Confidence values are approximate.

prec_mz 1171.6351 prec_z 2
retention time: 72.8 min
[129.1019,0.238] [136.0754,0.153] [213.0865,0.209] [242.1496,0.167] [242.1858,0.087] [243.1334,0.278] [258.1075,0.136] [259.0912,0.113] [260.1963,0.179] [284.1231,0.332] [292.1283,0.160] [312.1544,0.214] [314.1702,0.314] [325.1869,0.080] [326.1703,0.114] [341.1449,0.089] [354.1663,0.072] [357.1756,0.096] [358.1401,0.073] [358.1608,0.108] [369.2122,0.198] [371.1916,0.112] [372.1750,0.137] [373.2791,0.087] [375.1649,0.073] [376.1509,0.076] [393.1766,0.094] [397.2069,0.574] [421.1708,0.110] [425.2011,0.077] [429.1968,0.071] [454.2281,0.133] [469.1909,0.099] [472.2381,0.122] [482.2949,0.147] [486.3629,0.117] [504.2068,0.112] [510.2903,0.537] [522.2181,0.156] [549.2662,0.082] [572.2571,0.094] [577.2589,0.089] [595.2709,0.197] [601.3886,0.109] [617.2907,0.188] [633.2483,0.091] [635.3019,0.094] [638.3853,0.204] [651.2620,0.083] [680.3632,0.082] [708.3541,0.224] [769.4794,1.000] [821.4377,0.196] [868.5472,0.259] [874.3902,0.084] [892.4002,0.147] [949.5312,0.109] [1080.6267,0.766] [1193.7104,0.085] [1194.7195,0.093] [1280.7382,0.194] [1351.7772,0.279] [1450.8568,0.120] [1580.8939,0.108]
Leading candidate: GAIETYQEVASLPDVPADLLKL, probability 99%
Theoretical neutral mass: 2341.2417 Da
Precursor mass error: +6.0 ppm
Share of listed intensity explained: 69%
Bond coverage: 15 of 21
Protein match: Aspartyl/asparaginyl beta-hydroxylase (ASPH, Q12797)
Protein positions: 400-421
Measured neutral mass: 2341.256 Da
Order taken from the database: G1-I3, Q7-E8, P13-D14, P16-A17, K21-L22
Annotation: 260.1963 [y2 +KL], 373.2791 [y3 +L], 486.3629 [y4 +L], 601.3886 [y5 +D], 769.4794 [y7 +PA], 868.5472 [y8 +V], 1080.6267 [y10 +PD], 1193.7104 [y11 +L], 1280.7382 [y12 +S], 1351.7772 [y13 +A], 1450.8568 [y14 +V], 242.1496 [b3 +GAI], 371.1916 [b4 +E], 472.2381 [b5 +T], 635.3019 [b6 +Y], 892.4002 [b8 +QE], 242.1858 [y2-H2O], 454.2281 [b5-H2O], 617.2907 [b6-H2O], 874.3902 [b8-H2O], 284.1231 [int(PAD)], 312.1544 [int(PDV)], 314.1702 [int(AIE)], 326.1703 [int(LPD)], 357.1756 [int(QEV)], 369.2122 [int(ASLP)], 375.1649 [int(TYQ-H2O)], 393.1766 [int(TYQ)], 397.2069 [int(PADL)], 421.1708 [int(YQE)], 510.2903 [int(PADLL)], 522.2181 [int(ETYQ)], 595.2709 [int(PDVPAD)], 638.3853 [int(PADLLK)], 136.0754 [Imm-Y], 1194.7195 [y11 isotope]

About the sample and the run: The material is from Homo sapiens. Acquired with HCD fragmentation.